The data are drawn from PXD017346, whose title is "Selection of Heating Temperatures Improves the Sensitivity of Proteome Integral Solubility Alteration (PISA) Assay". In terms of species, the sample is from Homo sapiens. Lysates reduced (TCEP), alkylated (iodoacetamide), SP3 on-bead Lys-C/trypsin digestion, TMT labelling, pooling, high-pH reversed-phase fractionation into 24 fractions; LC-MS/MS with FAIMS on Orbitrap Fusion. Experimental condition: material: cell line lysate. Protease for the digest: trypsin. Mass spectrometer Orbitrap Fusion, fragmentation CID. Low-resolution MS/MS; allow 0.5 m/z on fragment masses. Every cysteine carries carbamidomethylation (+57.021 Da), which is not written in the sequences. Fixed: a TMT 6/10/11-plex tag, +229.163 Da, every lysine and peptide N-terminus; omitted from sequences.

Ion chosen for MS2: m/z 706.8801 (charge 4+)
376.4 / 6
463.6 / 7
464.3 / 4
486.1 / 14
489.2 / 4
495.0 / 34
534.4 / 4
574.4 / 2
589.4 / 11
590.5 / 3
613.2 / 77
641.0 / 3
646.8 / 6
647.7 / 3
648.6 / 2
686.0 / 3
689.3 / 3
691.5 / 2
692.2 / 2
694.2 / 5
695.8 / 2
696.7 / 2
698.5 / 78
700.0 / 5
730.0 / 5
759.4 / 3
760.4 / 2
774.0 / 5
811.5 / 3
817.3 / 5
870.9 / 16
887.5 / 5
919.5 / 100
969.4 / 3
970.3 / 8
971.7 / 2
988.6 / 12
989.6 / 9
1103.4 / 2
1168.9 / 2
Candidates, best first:
- VFLLGQTPPEDNHPDLSDMLK (firm)
Modifications: only the fixed ones; Calculated mass: 2823.4883 Da; Share of listed intensity explained: 41%; Organism: Homo sapiens; Residues the ladder does not order: V1-L3, L4-G5, P9-D11, N12-H13, P14-M19
Assigned peaks: 376.4 y1, 489.2 y2, 495.0 b7++, 574.4 y8++, 589.4 b3, 590.5 b3 13C, 613.2 y14+++, 700.0 y10++, 759.4 b5, 870.9 y13++, 887.5 b6, 969.4 y15++, 988.6 b7, 989.6 b7 13C